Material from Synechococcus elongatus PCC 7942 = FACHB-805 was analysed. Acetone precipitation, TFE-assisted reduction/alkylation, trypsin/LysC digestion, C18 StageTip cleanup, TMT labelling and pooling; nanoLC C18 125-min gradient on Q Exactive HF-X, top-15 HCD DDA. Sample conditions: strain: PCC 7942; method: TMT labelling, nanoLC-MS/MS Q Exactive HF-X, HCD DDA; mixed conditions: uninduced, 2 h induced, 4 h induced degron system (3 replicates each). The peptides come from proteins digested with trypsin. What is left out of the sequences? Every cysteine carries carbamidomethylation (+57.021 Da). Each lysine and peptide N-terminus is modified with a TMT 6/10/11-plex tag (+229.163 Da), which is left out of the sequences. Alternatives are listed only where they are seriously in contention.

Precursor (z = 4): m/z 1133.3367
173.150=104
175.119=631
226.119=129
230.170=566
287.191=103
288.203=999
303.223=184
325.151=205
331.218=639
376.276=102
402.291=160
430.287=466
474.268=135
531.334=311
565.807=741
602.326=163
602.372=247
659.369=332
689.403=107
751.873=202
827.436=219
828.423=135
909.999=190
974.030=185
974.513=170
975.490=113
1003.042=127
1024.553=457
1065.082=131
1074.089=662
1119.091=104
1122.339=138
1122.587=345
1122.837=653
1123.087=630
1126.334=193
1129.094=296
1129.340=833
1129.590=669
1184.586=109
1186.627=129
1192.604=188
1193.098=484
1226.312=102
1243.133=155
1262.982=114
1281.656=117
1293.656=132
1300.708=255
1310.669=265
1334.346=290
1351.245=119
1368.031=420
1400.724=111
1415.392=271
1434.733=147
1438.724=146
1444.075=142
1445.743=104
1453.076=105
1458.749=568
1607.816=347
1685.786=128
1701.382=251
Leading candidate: TVTASGGSSLARPQLYQTVPGSTIVQAEQQDRFPQQGELR
Estimated probability: 0.90
Formula: C192[13C]4H318N57[15N]O65; Intensity explained: 61%; Bond coverage: 18 of 39; From protein: Phycobiliprotein ApcE (apcE, P28035); Protein positions: 2-41; Taxon: Synechococcus sp.; Observed mass: 4529.318 Da; Order not shown by the fragments: G6-R12, P13-Y16, P20-V25, Q26-D31, P34-Q35, G37-E38
Labelled peaks:
- y1+, 175.119
- internal-PQ, 226.119
- cleaved tag, 230.170
- y2+, 288.203
- a1+, 303.223
- b1+, 331.218
- a2+, 402.291
- b2+, 430.287
- y4+, 474.268
- b3+, 531.334
- y9++, 565.807
- y5+, 602.326
- b4+, 602.372
- b12++, 659.369
- b5+, 689.403
- y7+, 827.436
- y22+++, 828.423
- b16++, 909.999
- b17++, 974.030
- y8+, 974.513
- b18++, 1024.553
- b19-H2O++, 1065.082
- b19++, 1074.089
- p-NH3++++, 1129.094
- p-NH3++++ isotope, 1129.340
- p-NH3++++ 2nd isotope, 1129.590
- y21++, 1192.604
- y21++ isotope, 1193.098
- b12-NH3+, 1300.708
- b25++, 1351.245
- y39+++, 1400.724